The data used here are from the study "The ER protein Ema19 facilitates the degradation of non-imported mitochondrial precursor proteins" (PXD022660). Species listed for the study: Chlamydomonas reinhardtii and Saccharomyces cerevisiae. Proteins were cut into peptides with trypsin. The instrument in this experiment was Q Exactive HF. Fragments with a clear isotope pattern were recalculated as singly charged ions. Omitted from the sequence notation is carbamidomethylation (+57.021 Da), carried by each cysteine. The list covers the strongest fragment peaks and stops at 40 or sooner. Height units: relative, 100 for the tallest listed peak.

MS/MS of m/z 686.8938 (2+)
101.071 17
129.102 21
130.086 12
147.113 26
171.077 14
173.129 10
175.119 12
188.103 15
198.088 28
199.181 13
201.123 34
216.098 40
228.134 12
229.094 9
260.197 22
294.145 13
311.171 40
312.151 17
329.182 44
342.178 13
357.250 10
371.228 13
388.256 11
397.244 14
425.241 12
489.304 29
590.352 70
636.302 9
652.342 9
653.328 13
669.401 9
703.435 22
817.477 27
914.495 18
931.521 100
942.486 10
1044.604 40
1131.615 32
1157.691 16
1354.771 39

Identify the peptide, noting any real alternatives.
QSLINNITTQLK
ID confidence: firm
Alternative assignments: none close

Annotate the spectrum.
* 931.521 = y8+
* 590.352 = y5+
* 329.182 = b3+
* 311.171 = b3-H2O+
* 216.098 = b2+
* 1044.604 = y9+
* 201.123 = int SL
* 489.304 = y4+
* 198.088 = b2-H2O+
* 817.477 = y7+
* 147.113 = y1+
* 260.197 = y2+
* 703.435 = y6+
* 129.102 = y1-H2O+
* 914.495 = y8-NH3+
* 101.071 = a1+
* 1157.691 = y10+
* 188.103 = a2+
* 371.228 = y3-NH3+
* 342.178 = int INN
* 653.328 = b6-NH3+
* 228.134 = int IN
* 130.086 = y1-NH3+
* 425.241 = b4-NH3+
* 388.256 = y3+
* 173.129 = int SL-CO
* 229.094 = int NN
* 652.342 = b6-H2O+

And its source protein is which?
Deoxycytidylate deaminase (DCD1, P06773, Saccharomyces cerevisiae), residues 135 to 146.

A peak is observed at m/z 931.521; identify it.
The annotation at m/z 931.521 is y8+, which stands for the last 8 residues (NNITTQLK), charge 1+.

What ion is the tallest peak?
Peak at m/z 931.521, assigned y8+: the last 8 residues (NNITTQLK), charge 1+.

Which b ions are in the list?
b2 and b3.